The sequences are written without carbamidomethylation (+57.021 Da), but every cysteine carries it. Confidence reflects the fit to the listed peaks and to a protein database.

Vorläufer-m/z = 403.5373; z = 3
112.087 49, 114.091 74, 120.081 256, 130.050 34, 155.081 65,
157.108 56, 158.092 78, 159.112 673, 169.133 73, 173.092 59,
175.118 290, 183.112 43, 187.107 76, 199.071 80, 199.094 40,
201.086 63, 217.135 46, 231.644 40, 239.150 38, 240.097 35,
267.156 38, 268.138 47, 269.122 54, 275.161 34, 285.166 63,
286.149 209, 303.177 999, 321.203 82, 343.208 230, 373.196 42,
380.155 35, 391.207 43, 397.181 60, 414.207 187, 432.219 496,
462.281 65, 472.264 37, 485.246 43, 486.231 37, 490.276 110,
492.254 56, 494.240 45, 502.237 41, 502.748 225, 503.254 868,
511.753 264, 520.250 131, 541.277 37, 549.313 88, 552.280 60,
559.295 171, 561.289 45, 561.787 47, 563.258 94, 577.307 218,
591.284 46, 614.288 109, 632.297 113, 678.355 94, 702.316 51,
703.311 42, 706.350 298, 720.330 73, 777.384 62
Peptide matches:
  SVRFSEAEQR 0.99
Modified residues: none | Chemical formula: C50H81N17O18 | Calculated monoisotopic mass: 1207.5945 Da | Mass error: -3.7 ppm | Bonds covered: 9 of 9 | Source protein: DNA replication licensing factor MCM7 (MCM7, P33993) | Position in protein: 674-683 | Taxon: Homo sapiens | Residues the ladder does not order: none
Assigned peaks: y(1) 175.118 | y(2) 303.177 | y(3) 432.219 | y(4) 503.254 | y(5) 632.297 | y(8)^2 511.753 | y(9)^2 561.289 | b(2) 187.107 | b(3) 343.208 | b(4) 490.276 | b(5) 577.307 | b(6) 706.350 | b(7) 777.384 | y(1)-H2O 157.108 | y(1)-NH3 158.092 | y(2)-H2O 285.166 | y(2)-NH3 286.149 | y(3)-H2O 414.207 | y(4)-H2O 485.246 | y(4)-NH3 486.231 | y(5)-H2O 614.288 | y(8)-H2O^2 502.748 | y(9)-H2O^2 552.280 | b(4)-H2O 472.264 | b(5)-H2O 559.295 | a(2) 159.112 | a(4) 462.281 | a(5) 549.313 | a(6) 678.355 | internal EA-CO 173.092 | internal EA 201.086 | internal RFS-H2O 373.196 | internal RFS 391.207 | internal RFSE 520.250 | immonium R-NH3 112.087 | immonium F 120.081 | y(9)^2+i 561.787

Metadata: Derived from Homo sapiens. Proteolysis: trypsin. The experiment used HCD for fragmentation.